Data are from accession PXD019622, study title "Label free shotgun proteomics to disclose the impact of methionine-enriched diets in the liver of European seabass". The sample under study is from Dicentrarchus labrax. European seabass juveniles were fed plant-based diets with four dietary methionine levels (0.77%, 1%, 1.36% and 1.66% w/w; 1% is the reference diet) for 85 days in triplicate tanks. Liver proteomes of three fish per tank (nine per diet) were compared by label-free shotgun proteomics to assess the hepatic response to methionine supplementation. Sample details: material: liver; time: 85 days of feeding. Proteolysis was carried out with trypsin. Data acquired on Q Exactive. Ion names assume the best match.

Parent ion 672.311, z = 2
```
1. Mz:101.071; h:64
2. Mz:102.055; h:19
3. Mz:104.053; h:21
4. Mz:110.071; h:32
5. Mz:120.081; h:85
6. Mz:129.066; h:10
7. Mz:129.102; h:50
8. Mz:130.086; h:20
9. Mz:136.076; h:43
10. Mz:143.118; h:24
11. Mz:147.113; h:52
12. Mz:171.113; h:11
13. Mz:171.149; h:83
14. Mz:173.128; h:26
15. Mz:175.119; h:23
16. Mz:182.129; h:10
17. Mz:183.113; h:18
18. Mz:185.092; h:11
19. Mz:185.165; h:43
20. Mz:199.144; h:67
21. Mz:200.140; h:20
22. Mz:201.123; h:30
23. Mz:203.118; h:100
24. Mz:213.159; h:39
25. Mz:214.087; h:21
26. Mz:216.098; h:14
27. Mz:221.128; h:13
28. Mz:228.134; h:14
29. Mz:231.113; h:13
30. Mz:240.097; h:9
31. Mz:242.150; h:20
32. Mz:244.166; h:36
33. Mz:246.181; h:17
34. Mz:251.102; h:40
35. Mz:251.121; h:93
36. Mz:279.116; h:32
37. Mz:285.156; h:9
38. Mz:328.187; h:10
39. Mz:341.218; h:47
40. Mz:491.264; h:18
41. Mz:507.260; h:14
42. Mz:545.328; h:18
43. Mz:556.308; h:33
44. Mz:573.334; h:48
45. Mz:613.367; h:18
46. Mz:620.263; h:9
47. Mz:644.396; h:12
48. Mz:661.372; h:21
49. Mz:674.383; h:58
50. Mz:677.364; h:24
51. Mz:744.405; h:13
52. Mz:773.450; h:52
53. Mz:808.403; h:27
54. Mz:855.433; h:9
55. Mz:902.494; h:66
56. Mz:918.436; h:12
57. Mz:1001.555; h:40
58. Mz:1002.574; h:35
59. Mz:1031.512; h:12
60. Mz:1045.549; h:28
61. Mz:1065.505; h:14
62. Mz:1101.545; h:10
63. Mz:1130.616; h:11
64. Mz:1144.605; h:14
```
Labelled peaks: y1 147.113 | y2 246.181 | y4 491.264 | y6 661.372 | y7 808.403 | y9 1065.505 | b2 279.116 | y1-H2O 129.102 | y1-NH3 130.086 | y7-CH4SO 744.405 | a2 251.121 | GIN internal 285.156 | imm Q 101.071 | imm E 102.055 | imm M 104.053 | imm F 120.081
Suggested sequence: FMEQM[Oxidation]GINMVK
Assignment confidence: fair
Alternatives: FMEQMGINM[Oxidation]VK [speculative]
The site of the modification is ambiguous.
From protein: Cellular retinoic acid-binding protein 1 (IGFBP, W8FWJ4) | Residues: 18-28